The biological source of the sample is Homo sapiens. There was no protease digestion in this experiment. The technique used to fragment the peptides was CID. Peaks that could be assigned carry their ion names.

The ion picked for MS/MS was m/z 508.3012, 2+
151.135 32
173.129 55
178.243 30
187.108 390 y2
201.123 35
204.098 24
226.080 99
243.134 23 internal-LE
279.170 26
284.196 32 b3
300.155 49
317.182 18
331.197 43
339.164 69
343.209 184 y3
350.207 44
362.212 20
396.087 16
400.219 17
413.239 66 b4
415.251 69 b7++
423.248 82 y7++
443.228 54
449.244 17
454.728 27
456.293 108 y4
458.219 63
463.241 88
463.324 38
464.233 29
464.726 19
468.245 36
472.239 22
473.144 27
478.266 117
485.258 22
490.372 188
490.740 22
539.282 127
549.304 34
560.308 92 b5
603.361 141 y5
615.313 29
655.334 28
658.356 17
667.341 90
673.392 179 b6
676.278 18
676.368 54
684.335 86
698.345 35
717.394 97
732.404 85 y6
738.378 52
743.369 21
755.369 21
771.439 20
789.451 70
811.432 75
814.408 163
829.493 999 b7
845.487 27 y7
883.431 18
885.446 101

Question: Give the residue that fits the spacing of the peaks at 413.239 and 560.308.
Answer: A gap of 147.069 fits phenylalanine (F), residue mass 147.068.

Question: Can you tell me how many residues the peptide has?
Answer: 9 residues.

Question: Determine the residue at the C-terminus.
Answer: Residue: alanine (A).

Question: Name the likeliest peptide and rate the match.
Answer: GLLEFLRPA - near certain, 99%

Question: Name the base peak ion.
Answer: m/z 829.493 is assigned as b7, that is, the first 7 residues (GLLEFLR), charge 1+.

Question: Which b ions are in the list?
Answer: b3, b4, b5, b6 and b7.

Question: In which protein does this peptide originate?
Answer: SNARE-associated protein Snapin (SNAPIN, O95295), residues 28 to 36.

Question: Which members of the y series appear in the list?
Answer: y2, y3, y4, y5, y6 and y7.